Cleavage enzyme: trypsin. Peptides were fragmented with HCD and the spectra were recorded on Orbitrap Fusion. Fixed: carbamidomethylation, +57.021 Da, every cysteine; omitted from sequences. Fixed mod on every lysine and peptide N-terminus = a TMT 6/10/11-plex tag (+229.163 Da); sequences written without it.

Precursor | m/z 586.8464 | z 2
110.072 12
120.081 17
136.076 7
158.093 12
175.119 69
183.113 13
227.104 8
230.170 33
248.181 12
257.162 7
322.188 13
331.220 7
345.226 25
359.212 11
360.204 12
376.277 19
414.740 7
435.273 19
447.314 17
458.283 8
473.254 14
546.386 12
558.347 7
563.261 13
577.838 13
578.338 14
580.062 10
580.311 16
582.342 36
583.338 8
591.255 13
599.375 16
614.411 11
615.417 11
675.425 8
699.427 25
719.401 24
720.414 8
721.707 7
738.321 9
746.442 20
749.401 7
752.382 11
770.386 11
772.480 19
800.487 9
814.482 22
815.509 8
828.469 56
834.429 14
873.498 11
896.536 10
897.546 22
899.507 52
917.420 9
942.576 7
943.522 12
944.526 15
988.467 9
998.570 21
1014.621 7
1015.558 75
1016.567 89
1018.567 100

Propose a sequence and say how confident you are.
ENILEAVR
Confidence in the match: 0.95

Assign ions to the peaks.
175.119 y1; 345.226 y3; 814.482 y7; 359.212 b1; 473.254 b2; 699.427 b4; 828.469 b5; 899.507 b6; 998.570 b7; 158.093 y1-NH3; 257.162 y2-NH3; 331.220 a1; 558.347 a3; 577.838 p-H2O++; 578.338 p-NH3++; 230.170 tag ion

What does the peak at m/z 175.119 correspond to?
The ion observed at m/z 175.119 is y1. It represents the last residue (R), charge 1+.

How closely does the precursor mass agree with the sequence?
theoretical_mz=586.8455; error=+1.6 ppm.